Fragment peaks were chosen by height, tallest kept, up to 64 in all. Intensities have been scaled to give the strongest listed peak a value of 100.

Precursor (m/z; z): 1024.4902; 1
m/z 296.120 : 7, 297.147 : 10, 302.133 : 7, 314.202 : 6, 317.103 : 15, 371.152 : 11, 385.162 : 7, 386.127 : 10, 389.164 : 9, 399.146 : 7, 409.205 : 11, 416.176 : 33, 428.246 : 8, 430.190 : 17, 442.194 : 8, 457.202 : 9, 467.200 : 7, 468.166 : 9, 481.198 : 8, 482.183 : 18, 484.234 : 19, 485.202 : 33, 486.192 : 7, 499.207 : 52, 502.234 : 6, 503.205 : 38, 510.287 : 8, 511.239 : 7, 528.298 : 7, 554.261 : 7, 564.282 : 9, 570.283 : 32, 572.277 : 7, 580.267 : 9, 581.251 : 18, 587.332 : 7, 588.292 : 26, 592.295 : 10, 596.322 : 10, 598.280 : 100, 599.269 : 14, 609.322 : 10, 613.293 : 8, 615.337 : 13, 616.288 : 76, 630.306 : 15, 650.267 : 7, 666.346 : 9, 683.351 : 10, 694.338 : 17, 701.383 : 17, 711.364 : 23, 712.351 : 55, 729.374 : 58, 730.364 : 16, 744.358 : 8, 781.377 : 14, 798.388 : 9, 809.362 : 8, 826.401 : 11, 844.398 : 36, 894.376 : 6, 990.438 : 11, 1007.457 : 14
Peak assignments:
296.120,y2 +NY
409.205,y3 +L
609.322,y5 +SL
317.103,b3 +NSD
416.176,b4 +V
503.205,b5 +S
616.288,b6 +L
729.374,b7 +L
592.295,y5-NH3
399.146,b4-NH3
485.202,b5-H2O
486.192,b5-NH3
598.280,b6-H2O
599.269,b6-NH3
711.364,b7-H2O
712.351,b7-NH3
826.401,b8-NH3
588.292,a6
701.383,a7
1007.457,precursor-NH3
302.133,int SDV
314.202,int SLL
389.164,int SDVS
428.246,int SLLN
Proposed sequence: NSDVSLLNY
Estimated probability: 0.99
Chemical formula: C44H69N11O17
Precursor mass error: -4.3 ppm
Intensity explained: 54%
Cleavages seen: 5 of 8
Protein match: Homeodomain-interacting protein kinase 1 (HIPK1, Q86Z02)
Residues: 604-612
Neutral mass: 1023.483 Da
Stretches of unproven order: N1-D3, N8-Y9

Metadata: The origin of the sample is Homo sapiens. The sample: material: pleural effusion cells; clinical group: epithelioid malignant pleural mesothelioma; extract: HLA class I peptides (W6/32 immunoprecipitation). The spectra come from peptides that were not subjected to protease digestion. Instrument used: Bruker Daltonics timsTOF series.